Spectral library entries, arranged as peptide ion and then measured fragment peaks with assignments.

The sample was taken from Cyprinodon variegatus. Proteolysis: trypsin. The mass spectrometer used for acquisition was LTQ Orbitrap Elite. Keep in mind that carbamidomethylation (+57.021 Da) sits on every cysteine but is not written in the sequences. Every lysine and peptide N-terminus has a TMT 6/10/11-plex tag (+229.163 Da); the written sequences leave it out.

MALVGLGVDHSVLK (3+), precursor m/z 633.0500
110.070 72 Imm-H
111.044 3
133.086 6
143.118 3 GL-28 internal
155.070 2
157.097 4 VG internal
159.113 2 SV-28 internal
171.113 5 GL internal
173.150 4
176.160 2
179.093 2
180.077 4
185.129 3 AL internal
185.165 2
186.153 4
187.108 2 SV internal
188.160 3
197.103 3 HS-28 internal
206.095 2
207.088 6 HS-18 internal
225.098 34 HS internal
228.135 3 GLG internal
230.170 56 whole tag
236.067 7
251.248 56
253.093 23 DH internal
255.248 85
255.261 49
257.256 31
257.268 27
261.269 22
270.181 2 LVG internal
272.124 4 GVD internal
277.132 5
278.129 2
306.156 2 HSV-18 internal
322.115 6 DHS-18 internal
322.703 4
324.166 3 HSV internal
333.216 12 a1
334.150 2
334.244 2
340.126 10 DHS internal
352.161 2 VDH internal
361.211 26 b1
376.276 56 y1
381.187 3
391.173 2
397.758 8 y5-18^2
404.253 9 a2
406.763 6 y5^2
421.182 4
432.247 55 b2
489.360 68 y2
517.337 15 a3
544.329 2
545.332 95 b3
578.269 2
588.428 46 y3
589.337 2
597.844 3
616.404 7 a4
643.401 2
644.401 59 b4
655.357 4 b11^2
657.445 3 y4-18
675.459 88 y4
676.905 2 y11^2
681.891 3
685.441 4
701.421 100 b5
703.417 5
786.510 9 a6
794.501 2 y5-18
812.519 11 y5
813.508 4
814.507 29 b6
871.526 54 b7
927.545 11 y6
941.615 2
942.597 4 a8
970.599 8 b8
971.589 5
1013.632 2
1050.418 2
1083.625 2
1084.614 3
1085.621 47 b9
1087.605 3
1222.684 11 b10
1281.713 9
1284.348 2
1291.701 11 b11-18
1305.640 2
1350.592 2
1435.595 2
1532.877 2
1566.291 2
1566.704 2
1879.110 7
Certainty: 99%

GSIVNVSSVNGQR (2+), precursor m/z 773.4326
100.905 4
101.496 4
112.087 5 Imm-R-17
113.672 4
118.315 4
125.457 4
125.500 4
148.086 4
158.093 7 y1-17
169.097 5
172.071 4
173.354 5
175.119 24 y1
178.591 5
186.124 8
187.748 6
197.093 4
198.660 4
205.437 4
214.119 12
216.257 4
221.649 4
227.716 4
228.573 4
230.170 36 whole tag
236.496 5
238.613 4
239.748 4
243.376 4
244.648 5
248.181 5
249.760 4
251.248 66
255.249 100
255.261 57
256.476 5
257.255 32
257.268 34
257.609 5
259.197 7 a1
261.268 27
268.141 5
277.369 4
283.141 6
287.192 14 b1
308.729 5
308.745 5
310.061 5
326.146 13
332.191 6
343.173 6 y3-17
346.229 22 a2
370.173 5
374.223 47 b2
401.989 7
429.089 31
444.606 24
445.772 24
457.216 9 y4-17
459.313 21 a3
487.308 39 b3
558.380 9 a4
559.098 6
573.312 7 y5
586.377 51 b4
602.688 6
611.670 9
618.845 6
700.419 63 b5
721.441 9
747.373 14 y7
799.485 20 b6
886.521 7 b7
912.169 7
956.541 8
960.486 8 y9
1059.550 24 y10
1089.188 9
1161.280 8
1223.814 8
1260.923 8
1310.838 8
1325.369 10
1372.691 10
1374.720 9
1387.718 24
1389.733 31
1390.734 95
1425.061 8
1425.223 8
1435.218 8
1545.853 66 precursor
Certainty: 99%

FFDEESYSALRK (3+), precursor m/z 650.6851
102.054 6 Imm-E
110.071 5
120.081 20 Imm-F
136.076 15 Imm-Y
173.149 5
175.119 7
186.153 5
188.160 3
192.093 2
194.128 4
207.113 3
213.087 2
221.160 2
223.108 2
229.167 2
230.170 69 whole tag
235.108 3
251.248 70
253.242 74
255.249 100
255.261 60
257.255 35
257.268 42
261.269 40
263.103 2
267.150 2
288.202 2
313.245 3
317.176 5
317.202 7
330.234 3
330.269 2
331.218 2
349.245 5 a1
351.311 3
358.229 4
376.276 16 y1
377.239 6 b1
402.291 2
413.220 2
429.089 8
430.286 5
447.313 3
471.313 3
477.324 3
478.284 4
495.354 7
515.351 7 y2-17
524.307 3 b2
528.645 2
549.323 6
570.381 8
622.346 2
624.367 3
628.434 7 y3-17
639.334 13 b3
642.365 5
647.354 2 y9-18^2
659.465 5
675.723 2
699.470 9 y4-17
716.489 2 y4
731.379 3
756.460 4
768.378 8 b4
773.337 2
786.503 6 y5-17
787.409 3 y11^2
789.711 2
796.892 6
803.528 2 y5
830.451 2
871.543 4
888.442 2
896.955 2
897.416 6 b5
904.460 3
943.540 4
966.439 2 b6-18
966.582 2 y6
984.449 7 b6
1053.626 7 y7
1144.625 3
1145.632 13
1175.257 2
1216.530 3 b8-18
1234.550 2 b8
1292.921 3
1300.750 10
1311.708 9 y9
1403.948 3
1438.655 3
1566.753 2
1574.796 3
1633.062 2
1637.127 2
1640.801 4
1753.151 2
1794.914 13
1950.032 13 precursor
Certainty: 99%

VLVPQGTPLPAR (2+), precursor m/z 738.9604
110.955 4
112.539 5
113.584 4
115.086 8
117.656 4
121.392 4
135.042 4
135.576 4
136.881 4
157.952 5
159.614 4
161.891 4
162.661 4
173.150 10
175.119 18 y1
183.149 6
186.413 4
196.799 4
201.305 4
201.362 4
211.144 7
223.189 5
226.621 3
230.170 87 whole tag
248.181 5
251.248 60
253.242 52
255.248 100
255.261 45
257.268 22
259.262 12
259.275 11
283.141 4 PQG internal
287.135 5 QGT internal
301.244 38 a1
326.182 45 y3-17
329.239 61 b1
335.379 5
343.208 14 y3
366.174 8
377.281 5
384.188 12 PQGT internal
408.047 5
414.327 8 a2
428.556 5
429.088 41
442.323 74 b2
447.098 6
451.229 12
458.754 5
481.242 5 PQGTP internal
513.397 6 a3
520.113 5
532.414 7
536.316 6 y5-17
541.390 65 b3
542.550 6
553.346 12 y5
562.867 7
566.329 6 y11-17^2
594.323 8 PQGTPL internal
616.507 6
630.236 6
641.380 7
672.599 6
680.445 6
696.579 7
725.940 6
757.280 7
763.729 7
817.593 7
892.498 7
915.847 6
919.487 7
936.526 63 y9
1034.932 7
1035.581 13
1148.683 27 y11
1183.708 9
1277.754 8
1295.815 8
1319.772 18
1321.793 50
1372.466 10
1387.364 8
1426.641 9
Certainty: 99%

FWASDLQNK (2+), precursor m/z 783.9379
100.097 1
148.097 1
158.128 1
159.092 7 Imm-W
173.149 5
174.882 1
175.156 2
182.017 1
186.153 7
188.160 4
199.108 1
229.167 3
229.187 2
230.170 95 whole tag
238.886 2
246.817 1
248.181 1
251.248 73
253.242 66
255.249 100
255.261 43
257.255 36
257.268 26
258.124 1
259.262 18
261.269 16
274.103 2 ASD internal
275.987 1
288.978 1
308.652 1
310.474 1
317.367 1
330.270 3
335.203 2
338.103 1
344.970 1
349.244 21 a1
351.311 2
364.818 1
376.234 2
376.255 1
376.275 9 y1
377.239 34 b1
426.997 1
429.088 3
432.739 1
434.260 1
434.348 1
434.874 1
456.263 1
460.182 2 WASD internal
473.290 2 y2-17
478.484 1
490.319 14 y2
496.818 1
535.322 7 a2
547.326 2
563.317 16 b2
564.366 2
596.038 2
601.348 4 y3-17
602.971 1
606.355 2 a3
618.374 3 y3
634.356 9 b3
650.350 2
653.378 2
714.430 2 y4-17
714.540 2
721.386 3 b4
731.461 8 y4
746.655 2
749.609 1
765.427 2
836.415 32 b5
838.631 1
846.484 3 y5
849.429 2
933.512 5 y6
949.489 4 b6
957.091 2
989.741 2
992.791 2
1004.549 6 y7
1077.547 3 b7
1177.136 2
1190.621 3 y8
1240.679 2
1259.097 2
1301.690 7
1341.237 2
1348.041 2
1394.728 2
1408.746 3
1410.729 3
1411.732 9
Certainty: 99%